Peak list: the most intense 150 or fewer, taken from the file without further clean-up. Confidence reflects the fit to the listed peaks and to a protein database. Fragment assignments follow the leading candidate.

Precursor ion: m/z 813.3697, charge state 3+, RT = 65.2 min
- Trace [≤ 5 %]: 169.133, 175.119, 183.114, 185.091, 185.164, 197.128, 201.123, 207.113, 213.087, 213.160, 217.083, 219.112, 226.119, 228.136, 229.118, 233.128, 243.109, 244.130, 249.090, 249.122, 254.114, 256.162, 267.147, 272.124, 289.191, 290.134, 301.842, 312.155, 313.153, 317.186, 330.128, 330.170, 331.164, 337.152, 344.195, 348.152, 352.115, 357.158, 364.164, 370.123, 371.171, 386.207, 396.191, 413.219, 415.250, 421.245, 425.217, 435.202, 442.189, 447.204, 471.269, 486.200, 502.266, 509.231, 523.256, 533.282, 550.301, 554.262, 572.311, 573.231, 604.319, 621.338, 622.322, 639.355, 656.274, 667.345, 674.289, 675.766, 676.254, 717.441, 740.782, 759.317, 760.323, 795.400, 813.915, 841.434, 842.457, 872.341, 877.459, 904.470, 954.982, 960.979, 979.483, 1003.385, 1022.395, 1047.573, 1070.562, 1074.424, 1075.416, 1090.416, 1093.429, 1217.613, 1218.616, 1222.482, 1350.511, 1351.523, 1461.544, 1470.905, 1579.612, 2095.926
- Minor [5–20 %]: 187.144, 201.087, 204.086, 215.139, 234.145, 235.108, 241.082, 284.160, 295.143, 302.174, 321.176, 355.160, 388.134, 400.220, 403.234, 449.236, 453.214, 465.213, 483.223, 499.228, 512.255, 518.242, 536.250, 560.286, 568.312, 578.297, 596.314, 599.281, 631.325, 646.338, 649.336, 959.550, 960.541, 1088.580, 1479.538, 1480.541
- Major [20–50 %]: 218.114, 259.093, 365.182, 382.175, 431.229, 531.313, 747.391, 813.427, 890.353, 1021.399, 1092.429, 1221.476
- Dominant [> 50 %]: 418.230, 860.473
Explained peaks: y2 (234.145) | y3 (321.176) | y4 (418.230) | y5 (531.313) | y6 (646.338) | y7 (747.391) | y8 (860.473) | y9 (959.550) | y10 (1088.580) | y11 (1217.613) | b3 (357.158) | b4 (486.200) | b5 (573.231) | b6 (674.289) | b8 (890.353) | b9 (1021.399) | b10 (1092.429) | b11 (1221.476) | b12 (1350.511) | b13 (1479.538) | y4-H2O (400.220) | y8-H2O (842.457) | y9-H2O++ (471.269) | y10-H2O (1070.562) | b6-H2O (656.274) | b8-H2O (872.341) | b9-H2O (1003.385) | b10-H2O (1074.424) | b10-NH3 (1075.416) | b13-H2O (1461.544) | internal PS (185.091) | internal VL-CO (185.164) | internal LT-CO (187.144) | internal LT-H2O (197.128) | internal AE (201.087) | internal EV-CO (201.123) | internal VL (213.160) | internal LT (215.139) | internal ES (217.083) | internal PQ (226.119) | internal EV (229.118) | internal EE-H2O (241.082) | internal PSS-H2O (254.114) | internal EE (259.093) | internal PSS (272.124) | internal STT (290.134) | internal AEE (330.128) | internal PQE-H2O (337.152) | internal PQE (355.160) | internal EEE-H2O (370.123) | internal EEE (388.134) | internal PQES (442.189) | b9 isotope (1022.395) | b10 isotope (1093.429) | y11 isotope (1218.616) | b11 isotope (1222.482) | b12 isotope (1351.523) | b13 isotope (1480.541)
Proposed peptide: MPQESTTDMAEEEVLTDIPSSK (prob. 0.98)
PTMs: none | Formula: C100H164N24O42S2 | Theoretical neutral mass: 2437.0876 Da | Error: -0.2 ppm | Bond coverage: 17 of 21 | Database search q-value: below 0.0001

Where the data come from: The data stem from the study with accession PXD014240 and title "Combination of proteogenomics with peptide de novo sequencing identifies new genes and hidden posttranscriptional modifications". The material is from Sordaria macrospora. The sample: strain: R19027 (wild type); genotype: wild type; genome: PRJNA391581; material: mycelium; time: 7 days; medium: BMM liquid medium; method: trypsin digestion, pH 8. Proteolysis: trypsin.